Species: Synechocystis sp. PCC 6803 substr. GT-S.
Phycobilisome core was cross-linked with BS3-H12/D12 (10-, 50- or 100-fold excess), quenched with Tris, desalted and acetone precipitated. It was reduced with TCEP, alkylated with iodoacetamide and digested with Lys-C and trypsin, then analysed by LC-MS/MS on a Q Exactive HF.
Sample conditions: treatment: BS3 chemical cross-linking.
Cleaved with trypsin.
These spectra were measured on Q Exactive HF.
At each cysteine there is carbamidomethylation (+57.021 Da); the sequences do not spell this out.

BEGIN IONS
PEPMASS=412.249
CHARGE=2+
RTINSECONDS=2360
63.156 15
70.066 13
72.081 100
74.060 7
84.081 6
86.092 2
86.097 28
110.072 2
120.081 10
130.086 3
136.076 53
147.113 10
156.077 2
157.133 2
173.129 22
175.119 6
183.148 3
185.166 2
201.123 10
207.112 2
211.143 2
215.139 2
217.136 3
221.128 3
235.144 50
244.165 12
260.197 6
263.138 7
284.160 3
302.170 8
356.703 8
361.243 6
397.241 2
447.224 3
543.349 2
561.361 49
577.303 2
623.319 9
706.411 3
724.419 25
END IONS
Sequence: VYSLTIK, firm, 99%
Modified residues: none
Chemical formula: C39H66N8O11
Calculated mass: 822.4851 Da
Share of listed intensity explained: 79%
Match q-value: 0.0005
Protein match: Malic enzyme (me, P72661)
Taxon: Synechocystis sp.
Measured neutral mass: 822.483 Da
Assigned peaks: 72.081 immonium V, 74.060 immonium T, 84.081 immonium K-NH3, 86.097 immonium L/I, 130.086 y1-NH3+, 136.076 immonium Y, 147.113 y1+, 173.129 internal SL-CO, 201.123 internal SL, 215.139 internal LT, 235.144 a2+, 260.197 y2+, 263.138 b2+, 284.160 internal SLT-H2O, 302.170 internal SLT, 361.243 y3+, 543.349 y5-H2O+, 561.361 y5+, 706.411 y6-H2O+, 724.419 y6+